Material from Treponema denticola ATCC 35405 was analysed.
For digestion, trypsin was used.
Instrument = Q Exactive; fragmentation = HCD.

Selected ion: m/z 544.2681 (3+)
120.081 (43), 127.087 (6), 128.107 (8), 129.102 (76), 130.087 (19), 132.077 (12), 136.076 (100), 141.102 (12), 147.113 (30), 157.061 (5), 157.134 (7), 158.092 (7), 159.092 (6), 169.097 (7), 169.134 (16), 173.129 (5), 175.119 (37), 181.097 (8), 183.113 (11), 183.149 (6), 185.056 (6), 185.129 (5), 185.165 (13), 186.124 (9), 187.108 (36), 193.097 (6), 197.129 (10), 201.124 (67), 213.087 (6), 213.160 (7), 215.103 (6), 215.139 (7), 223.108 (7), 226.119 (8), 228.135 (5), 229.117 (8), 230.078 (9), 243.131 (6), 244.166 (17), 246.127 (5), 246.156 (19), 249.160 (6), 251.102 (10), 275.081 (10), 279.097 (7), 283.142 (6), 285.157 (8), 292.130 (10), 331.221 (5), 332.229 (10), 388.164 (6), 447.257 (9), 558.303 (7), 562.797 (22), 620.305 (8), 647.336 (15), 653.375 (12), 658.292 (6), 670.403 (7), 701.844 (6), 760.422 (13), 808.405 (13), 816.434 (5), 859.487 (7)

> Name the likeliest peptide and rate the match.
DLYDYQYPIERR
Reliability: very high

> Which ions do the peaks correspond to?
136.076 [imm(Y)] | 158.092 [y1-NH3+] | 175.119 [y1+] | 201.124 [a2+] | 229.117 [b2+] | 331.221 [y2+] | 562.797 [y8++] | 620.305 [y9++] | 653.375 [y5-NH3+] | 670.403 [y5+] | 701.844 [y10++] | 816.434 [y6-NH3+]
Likely co-fragmented peptide: NC(cam)IVNGLVLAEDGKK (3+), giving 147.113 [y1+] | 275.081 [b2+] | 332.229 [y3+] | 388.164 [b3+] | 447.257 [y4+] | 647.336 [y6+] | 760.422 [y7+] | 859.487 [y8+]